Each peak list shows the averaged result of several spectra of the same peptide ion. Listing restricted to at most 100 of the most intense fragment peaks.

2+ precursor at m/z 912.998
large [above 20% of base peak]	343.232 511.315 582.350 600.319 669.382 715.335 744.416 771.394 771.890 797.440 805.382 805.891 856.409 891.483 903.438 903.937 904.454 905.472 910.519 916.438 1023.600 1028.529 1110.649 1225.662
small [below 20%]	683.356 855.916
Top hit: IGIMGQDSLIQSAPAPVK - almost certain, 99%
PTMs: none; Chemical formula: C80H137N21O25S; Monoisotopic mass: 1823.9815 Da; Intensity explained: 53%; Cleavages seen: 10 of 17; Residues the ladder does not order: I1-I3, M4-Q6, P14-A15, P16-K18
Ions assigned: [(343.23, "y3"), (511.32, "y5"), (582.35, "y6"), (600.32, "b6"), (669.38, "y7"), (715.34, "b7"), (771.39, "y15++"), (771.89, "y15++ M+1"), (797.44, "y8"), (910.52, "y9"), (1023.60, "y10"), (1028.53, "b10"), (1110.65, "y11"), (1225.66, "y12")]

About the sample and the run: Sampled organism(s): Zea mays. MS2 fragmentation method: CID.